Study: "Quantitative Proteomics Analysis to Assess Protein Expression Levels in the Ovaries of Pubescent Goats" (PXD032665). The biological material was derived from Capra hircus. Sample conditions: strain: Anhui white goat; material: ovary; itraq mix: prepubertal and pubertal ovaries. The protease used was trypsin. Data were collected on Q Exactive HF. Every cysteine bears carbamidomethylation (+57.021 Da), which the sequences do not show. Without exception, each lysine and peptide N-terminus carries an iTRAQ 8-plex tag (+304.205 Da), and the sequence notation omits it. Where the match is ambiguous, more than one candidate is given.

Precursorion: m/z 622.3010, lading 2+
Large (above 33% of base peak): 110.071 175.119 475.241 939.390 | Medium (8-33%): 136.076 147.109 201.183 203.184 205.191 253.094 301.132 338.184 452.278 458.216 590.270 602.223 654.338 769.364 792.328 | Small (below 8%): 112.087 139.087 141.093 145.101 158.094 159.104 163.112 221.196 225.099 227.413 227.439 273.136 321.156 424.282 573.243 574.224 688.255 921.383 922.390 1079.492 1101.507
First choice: FSDDHYR
Confidence: 98%
PTMs: only the fixed ones
Chemical formula: C48[13C]7H78N15[15N]O17
Order taken from the database: S2-D3
Labelled peaks: 475.241 (y3) | 110.071 (immonium H) | 175.119 (y1) | 769.364 (b4) | 590.270 (y4) | 792.328 (y6) | 338.184 (y2) | 654.338 (b3) | 452.278 (b1) | 458.216 (y3-NH3) | 136.076 (immonium Y) | 301.132 (int. HY) | 253.094 (int. DH) | 158.094 (y1-NH3) | 112.087 (immonium R-NH3) | 273.136 (int. HY-CO) | 321.156 (y2-NH3) | 424.282 (a1) | 573.243 (y4-NH3) | 225.099 (int. DH-CO)